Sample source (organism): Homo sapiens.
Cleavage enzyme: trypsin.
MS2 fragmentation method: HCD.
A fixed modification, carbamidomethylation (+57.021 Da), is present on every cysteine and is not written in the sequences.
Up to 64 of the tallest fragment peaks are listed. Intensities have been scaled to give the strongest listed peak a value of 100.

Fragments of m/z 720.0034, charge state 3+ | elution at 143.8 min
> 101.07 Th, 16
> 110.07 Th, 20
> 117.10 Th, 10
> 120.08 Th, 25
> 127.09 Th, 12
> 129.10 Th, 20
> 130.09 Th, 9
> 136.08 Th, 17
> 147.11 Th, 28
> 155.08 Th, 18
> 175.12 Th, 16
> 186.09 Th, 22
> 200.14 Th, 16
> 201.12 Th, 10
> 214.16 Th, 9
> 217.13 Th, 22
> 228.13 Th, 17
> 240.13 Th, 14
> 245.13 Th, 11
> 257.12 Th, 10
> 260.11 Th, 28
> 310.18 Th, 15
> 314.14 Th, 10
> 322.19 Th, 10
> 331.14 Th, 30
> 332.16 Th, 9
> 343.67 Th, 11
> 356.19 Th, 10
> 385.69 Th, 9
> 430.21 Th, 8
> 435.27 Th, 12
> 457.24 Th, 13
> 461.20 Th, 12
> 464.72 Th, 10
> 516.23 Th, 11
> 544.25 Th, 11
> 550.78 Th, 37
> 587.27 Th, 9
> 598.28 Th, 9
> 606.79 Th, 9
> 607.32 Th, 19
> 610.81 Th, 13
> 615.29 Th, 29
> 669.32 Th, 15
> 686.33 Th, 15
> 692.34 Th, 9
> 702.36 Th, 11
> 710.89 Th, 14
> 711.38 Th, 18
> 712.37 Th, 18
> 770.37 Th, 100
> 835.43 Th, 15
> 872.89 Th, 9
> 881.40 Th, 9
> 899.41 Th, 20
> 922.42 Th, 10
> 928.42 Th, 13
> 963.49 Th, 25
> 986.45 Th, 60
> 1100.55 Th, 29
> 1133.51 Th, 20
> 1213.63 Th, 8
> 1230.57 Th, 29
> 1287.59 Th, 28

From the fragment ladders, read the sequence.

A neutral mass of 2156.988 Da follows from the precursor at m/z 720.0034 with charge 3+.

y series | from C-terminus | start H2O + H+ (19.018):
y1 147.11: +128.09 = K
y2 310.18: +163.07 = Y
y3 457.24: +147.06 = F
y ion 770.37: +313.13 = an open gap
y ion 899.41: +129.04 = E
y ion 986.45: +87.04 = S
y ion 1133.51: +147.06 = F
y ion 1230.57: +97.06 = P
y ion 1287.59: +57.02 = G
End of the y ladder to MH+: 870.41 = an open gap

b series, N-terminal end first, starting from the mass of a proton (1.007):
b2 260.11: +259.10 = a gap (could be C(+57.02) + V, or M + Q, in either order)
b3 331.14: +71.03 = A
b4 430.21: +99.07 = V
b5 544.25: +114.04 = N
b6 615.29: +71.04 = A
b7 686.33: +71.04 = A

From b 686.33, y 1287.59 and the neutral mass: 185.08 = a gap (could be A + N, or G + Q, in either order)

Sequence with mass gaps: [259.10 Da]AVNAA[185.08 Da]GPFSE[313.13 Da]FYK.

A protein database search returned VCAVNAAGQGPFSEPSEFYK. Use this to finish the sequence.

259.10: VC(+57.02), 259.099 by calculation
185.08: GQ, 185.080 by calculation
313.13: PSE, 313.127 by calculation
The peptide's calculated mass is 2156.984 Da.

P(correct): 99%
Peak assignments: 101.07: imm(Q), 120.08: imm(F), 127.09: internal GP-CO, 129.10: y1-H2O, 130.09: y1-NH3, 136.08: imm(Y), 147.11: y1, 155.08: internal GP, 186.09: internal NA, 217.13: internal PF-CO, 245.13: internal PF, 257.12: internal NAA, 260.11: b2, 310.18: y2, 314.14: internal NAAG, 331.14: b3, 332.16: internal PFS, 356.19: internal AVNA, 385.69: y6^2, 430.21: b4, 457.24: y3, 461.20: internal PFSE, 544.25: b5, 606.79: y10-H2O^2, 615.29: b6, 686.33: b7, 770.37: y6, 881.40: y7-H2O, 899.41: y7, 986.45: y8, 1133.51: y9, 1230.57: y10, 1287.59: y11
Another precursor seems to contribute: NLLHQDAVDLFR (2+), giving 175.12: y1, 228.13: b2, 322.19: y2, 435.27: y3, 835.43: y7, 963.49: y8, 1100.55: y9, 1213.63: y10